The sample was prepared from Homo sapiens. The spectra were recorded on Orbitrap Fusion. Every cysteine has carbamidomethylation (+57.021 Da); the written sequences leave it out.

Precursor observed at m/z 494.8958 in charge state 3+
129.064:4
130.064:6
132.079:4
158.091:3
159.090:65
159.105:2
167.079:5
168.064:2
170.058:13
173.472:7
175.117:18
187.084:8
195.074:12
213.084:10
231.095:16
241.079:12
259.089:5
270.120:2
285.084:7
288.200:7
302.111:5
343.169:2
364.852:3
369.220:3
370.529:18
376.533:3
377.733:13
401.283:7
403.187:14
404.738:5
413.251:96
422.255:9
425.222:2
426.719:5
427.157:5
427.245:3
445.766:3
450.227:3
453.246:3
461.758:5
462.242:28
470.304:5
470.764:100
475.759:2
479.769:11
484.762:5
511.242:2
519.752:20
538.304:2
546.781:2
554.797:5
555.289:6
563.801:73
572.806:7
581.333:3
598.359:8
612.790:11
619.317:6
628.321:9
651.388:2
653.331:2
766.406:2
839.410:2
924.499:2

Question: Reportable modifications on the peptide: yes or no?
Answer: Yes, the peptide has phosphorylation on S8.

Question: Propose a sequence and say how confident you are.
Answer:
1. EEWDARQS[Phospho]IIR | 0.99

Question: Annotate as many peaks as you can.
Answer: 158.091: y1-NH3; 159.090: imm(W); 175.117: y1; 231.095: a2; 241.079: b2-H2O; 259.089: b2; 288.200: y2; 302.111: int WD; 343.169: int DAR; 377.733: y6-H3PO4²⁺; 401.283: y3; 413.251: y7-H3PO4²⁺; 426.719: y6²⁺; 427.157: b3-H2O; 462.242: y7²⁺; 470.304: y4-H3PO4; 470.764: y8-H3PO4²⁺; 511.242: y8-NH3²⁺; 519.752: y8²⁺; 563.801: y9-H3PO4²⁺; 598.359: y5-H3PO4; 612.790: y9²⁺; 628.321: y10-H3PO4²⁺

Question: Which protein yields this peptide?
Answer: ADP-ribosylation factor-like protein 6-interacting protein 4 (ARL6IP4, Q66PJ3), residues 175 to 185.

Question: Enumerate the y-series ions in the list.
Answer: y1, y2, y3, y6, y7, y8 and y9.